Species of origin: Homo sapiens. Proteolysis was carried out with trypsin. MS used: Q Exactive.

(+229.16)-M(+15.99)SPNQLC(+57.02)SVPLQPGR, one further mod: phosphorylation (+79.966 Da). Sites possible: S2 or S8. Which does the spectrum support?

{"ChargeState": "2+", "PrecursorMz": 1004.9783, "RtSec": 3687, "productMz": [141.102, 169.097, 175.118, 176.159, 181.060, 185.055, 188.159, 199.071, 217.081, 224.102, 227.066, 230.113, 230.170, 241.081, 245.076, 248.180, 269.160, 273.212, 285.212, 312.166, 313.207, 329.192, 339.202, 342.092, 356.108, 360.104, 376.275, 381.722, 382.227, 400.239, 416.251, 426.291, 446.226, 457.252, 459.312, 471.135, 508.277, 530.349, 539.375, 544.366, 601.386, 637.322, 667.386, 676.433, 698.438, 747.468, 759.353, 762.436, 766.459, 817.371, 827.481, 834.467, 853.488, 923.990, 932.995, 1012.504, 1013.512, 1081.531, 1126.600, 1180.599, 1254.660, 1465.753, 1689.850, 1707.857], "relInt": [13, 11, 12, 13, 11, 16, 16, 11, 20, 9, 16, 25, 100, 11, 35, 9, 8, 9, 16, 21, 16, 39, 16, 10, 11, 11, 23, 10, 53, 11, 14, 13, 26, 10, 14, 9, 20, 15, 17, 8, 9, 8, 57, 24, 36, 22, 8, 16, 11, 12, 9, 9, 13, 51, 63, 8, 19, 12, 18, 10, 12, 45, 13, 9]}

S2 is the site: (+229.16)-M(+15.99)S(+79.97)PNQLC(+57.02)SVPLQPGR. With the modification on S2 there is a fit to y9 at 1013.512, y10 at 1126.600 and y13 at 1465.753; with it on S8 there is not.

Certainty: 99%
Fragment assignments:
| m/z | ion |
|---|---|
| 175.118 | y1 +R |
| 329.192 | y3 +PG |
| 457.252 | y4 +Q |
| 667.386 | y6 +PL |
| 766.459 | y7 +V |
| 853.488 | y8 +S |
| 1013.512 | y9 +C(+57.02) |
| 1126.600 | y10 +L |
| 1254.660 | y11 +Q |
| 1465.753 | y13 +PN |
| 312.166 | y3-NH3 |
| 446.226 | b2-H3PO4 |
| 339.202 | internal PLQ |
| 230.170 | tag ion |